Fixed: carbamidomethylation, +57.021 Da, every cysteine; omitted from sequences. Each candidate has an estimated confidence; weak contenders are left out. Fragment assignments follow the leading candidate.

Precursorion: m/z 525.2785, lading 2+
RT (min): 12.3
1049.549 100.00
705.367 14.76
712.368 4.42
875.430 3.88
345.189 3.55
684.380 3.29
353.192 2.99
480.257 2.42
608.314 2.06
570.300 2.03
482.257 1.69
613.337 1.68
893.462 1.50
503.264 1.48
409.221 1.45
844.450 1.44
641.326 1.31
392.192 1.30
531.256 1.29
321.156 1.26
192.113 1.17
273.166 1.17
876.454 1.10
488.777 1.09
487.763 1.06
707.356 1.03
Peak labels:
- 409.221: y3 +AYR
- 480.257: y4 +A
- 608.314: y5 +Q
- 705.367: y6 +P
- 353.192: y6^2
- 345.189: b3 +STR
- 570.300: b5 +PQ
- 641.326: b6 +A
- 712.368: b7 +A
- 875.430: b8 +Y
- 321.156: y2-NH3
- 392.192: y3-NH3
- 844.450: y7-NH3
- 613.337: a6
- 684.380: a7
- 1049.549: p
- 531.256: internal PQAAY
Possible peptides:
  STRPQAAYR [99%]
Monoisotopic mass: 1048.5414 Da
Precursor error: +1.0 ppm
Explained intensity: 93%
Species: Caulobacter vibrioides
Precursor neutral mass: 1048.542 Da
Termini: one end was not made by the enzyme

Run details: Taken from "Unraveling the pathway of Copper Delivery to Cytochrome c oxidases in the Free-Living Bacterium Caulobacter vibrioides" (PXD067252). Taxon: Caulobacter vibrioides NA1000. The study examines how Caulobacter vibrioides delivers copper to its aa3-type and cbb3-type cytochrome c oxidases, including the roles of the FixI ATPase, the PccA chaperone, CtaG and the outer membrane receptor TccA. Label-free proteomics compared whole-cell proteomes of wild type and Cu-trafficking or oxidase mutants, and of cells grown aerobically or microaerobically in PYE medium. Sample conditions: strain: NA1000; material: whole cells. enzyme=trypsin. MS used: timsTOF Pro.